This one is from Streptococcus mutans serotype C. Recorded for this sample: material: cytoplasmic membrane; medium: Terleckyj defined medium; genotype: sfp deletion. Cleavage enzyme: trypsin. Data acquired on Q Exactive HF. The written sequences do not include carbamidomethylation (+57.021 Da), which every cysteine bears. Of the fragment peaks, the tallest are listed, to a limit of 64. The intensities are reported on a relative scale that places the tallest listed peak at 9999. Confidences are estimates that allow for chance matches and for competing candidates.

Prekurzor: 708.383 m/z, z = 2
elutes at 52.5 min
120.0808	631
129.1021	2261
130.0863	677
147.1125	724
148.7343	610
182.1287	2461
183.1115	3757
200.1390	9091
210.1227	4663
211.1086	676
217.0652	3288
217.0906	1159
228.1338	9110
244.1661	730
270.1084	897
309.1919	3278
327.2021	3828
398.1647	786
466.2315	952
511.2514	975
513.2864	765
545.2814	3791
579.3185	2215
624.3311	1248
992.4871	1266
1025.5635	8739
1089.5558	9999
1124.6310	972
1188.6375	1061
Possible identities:
#1 QVVPGDQLIM[Oxidation]TAK (0.90)
Calculated monoisotopic mass: 1414.7490 Da | Matched intensity: 83% | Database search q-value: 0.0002 | Protein: 3-hydroxyacyl-[acyl-carrier-protein] dehydratase FabZ (fabZ, A0AAX1K2D6) | Taxon: Streptococcus mutans | Precursor neutral mass: 1414.751 Da | Order not fixed by the main ion series: Q1-V2, P4-L8, M10-A12
Fragment ions: y_1-H2O at 129.10; y_1-NH3 at 130.09; y_1 at 147.11; a_2 at 200.14; b_2-H2O at 210.12; b_2-NH3 at 211.11; b_2 at 228.13; internal PGD at 270.11; b_3-H2O at 309.19; b_3 at 327.20; internal PGDQ at 398.16; y_4 at 466.23; internal PGDQL at 511.25; y_10-CH4SO²⁺ at 513.29; y_10²⁺ at 545.28; y_5 at 579.32; internal PGDQLI at 624.33; y_10-CH4SO at 1025.56; y_10 at 1089.56; y_11-CH4SO at 1124.63; y_11 at 1188.64